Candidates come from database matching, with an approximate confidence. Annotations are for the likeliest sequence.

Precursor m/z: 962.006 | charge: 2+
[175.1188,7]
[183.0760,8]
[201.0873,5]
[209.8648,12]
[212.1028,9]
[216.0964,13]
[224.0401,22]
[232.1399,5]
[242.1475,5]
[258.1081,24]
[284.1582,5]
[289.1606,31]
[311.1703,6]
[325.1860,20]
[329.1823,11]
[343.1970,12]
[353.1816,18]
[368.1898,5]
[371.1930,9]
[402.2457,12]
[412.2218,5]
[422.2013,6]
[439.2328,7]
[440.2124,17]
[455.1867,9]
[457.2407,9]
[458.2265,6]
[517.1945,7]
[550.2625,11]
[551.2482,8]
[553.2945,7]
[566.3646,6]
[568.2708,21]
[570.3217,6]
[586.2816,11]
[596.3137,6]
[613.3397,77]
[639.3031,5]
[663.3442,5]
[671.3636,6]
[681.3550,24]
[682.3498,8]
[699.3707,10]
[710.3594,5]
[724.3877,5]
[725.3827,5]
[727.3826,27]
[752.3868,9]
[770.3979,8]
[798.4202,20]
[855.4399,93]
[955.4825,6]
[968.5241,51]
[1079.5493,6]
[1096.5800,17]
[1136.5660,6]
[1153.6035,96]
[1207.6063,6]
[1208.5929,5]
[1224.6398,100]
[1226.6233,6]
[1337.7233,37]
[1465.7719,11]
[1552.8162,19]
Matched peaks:
175.1188 → y1 +R
232.1399 → y2 +G
289.1606 → y3 +G
402.2457 → y4 +L
613.3397 → y6 +PN
727.3826 → y7 +N
798.4202 → y8 +A
855.4399 → y9 +G
968.5241 → y10 +L
1096.5800 → y11 +Q
1153.6035 → y12 +G
1224.6398 → y13 +A
1337.7233 → y14 +L
1465.7719 → y15 +Q
1552.8162 → y16 +S
201.0873 → b2 +EA
258.1081 → b3 +G
371.1930 → b4 +L
458.2265 → b5 +S
586.2816 → b6 +Q
699.3707 → b7 +L
770.3979 → b8 +A
955.4825 → b10 +GQ
596.3137 → y6-17
710.3594 → y7-17
1079.5493 → y11-17
1207.6063 → y13-17
183.0760 → b2-18
353.1816 → b4-18
440.2124 → b5-18
568.2708 → b6-18
681.3550 → b7-18
752.3868 → b8-18
343.1970 → a4
212.1028 → int NP
216.0964 → int SQ
242.1475 → int QL
311.1703 → int LSQ-18
325.1860 → int PNL
329.1823 → int LSQ
Plausible peptides:
1) EAGLSQLAGQLGANPNLGGR (confidence 99%)
Formula: C80H135N27O28; Calculated monoisotopic mass: 1921.9970 Da; Neutral mass: 1921.997 Da

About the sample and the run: Protease: trypsin. What were the spectra measured on? Q Exactive HF.